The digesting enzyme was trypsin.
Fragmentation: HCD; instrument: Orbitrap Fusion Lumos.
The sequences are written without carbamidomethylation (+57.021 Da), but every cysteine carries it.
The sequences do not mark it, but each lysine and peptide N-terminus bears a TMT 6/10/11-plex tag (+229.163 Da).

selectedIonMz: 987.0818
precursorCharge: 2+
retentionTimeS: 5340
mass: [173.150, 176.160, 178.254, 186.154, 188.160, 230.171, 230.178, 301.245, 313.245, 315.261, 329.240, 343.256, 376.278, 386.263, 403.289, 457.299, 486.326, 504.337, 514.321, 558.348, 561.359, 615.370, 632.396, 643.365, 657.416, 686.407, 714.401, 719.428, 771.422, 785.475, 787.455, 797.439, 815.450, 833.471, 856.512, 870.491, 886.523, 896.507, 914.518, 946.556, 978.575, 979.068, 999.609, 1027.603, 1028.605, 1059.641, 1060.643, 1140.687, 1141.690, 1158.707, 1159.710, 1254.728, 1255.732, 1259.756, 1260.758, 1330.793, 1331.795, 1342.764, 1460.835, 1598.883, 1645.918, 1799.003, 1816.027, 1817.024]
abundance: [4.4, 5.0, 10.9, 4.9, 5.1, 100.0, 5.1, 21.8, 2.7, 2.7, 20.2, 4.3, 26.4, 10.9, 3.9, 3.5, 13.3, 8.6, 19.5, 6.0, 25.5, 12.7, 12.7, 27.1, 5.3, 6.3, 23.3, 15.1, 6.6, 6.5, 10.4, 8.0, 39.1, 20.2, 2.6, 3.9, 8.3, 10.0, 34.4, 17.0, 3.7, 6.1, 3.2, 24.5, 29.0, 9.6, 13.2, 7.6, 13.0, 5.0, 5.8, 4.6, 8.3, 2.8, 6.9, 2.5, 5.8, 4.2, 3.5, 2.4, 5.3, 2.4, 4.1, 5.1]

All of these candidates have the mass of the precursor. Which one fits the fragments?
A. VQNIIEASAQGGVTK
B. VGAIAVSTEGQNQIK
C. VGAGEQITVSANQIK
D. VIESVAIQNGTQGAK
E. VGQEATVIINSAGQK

(E)

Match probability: 0.99
Interpreted peaks:
whole tag 230.171
a1 301.245
b1 329.240
y1 376.278
b2 386.263
a3 486.326
y2 504.337
b3 514.321
y3 561.359
y4-NH3 615.370
y4 632.396
b4 643.365
a5 686.407
b5 714.401
y5 719.428
a6 787.455
b6-H2O 797.439
b6 815.450
y6 833.471
a7 886.523
b7-H2O 896.507
b7 914.518
y7 946.556
p-NH3(2+) 978.575
p-NH3(2+) isotope 979.068
a8 999.609
b8 1027.603
b8 isotope 1028.605
y8 1059.641
b9 1140.687
y9-NH3 1141.690
y9 1158.707
y9 isotope 1159.710
b10 1254.728
y10 1259.756
y11 1330.793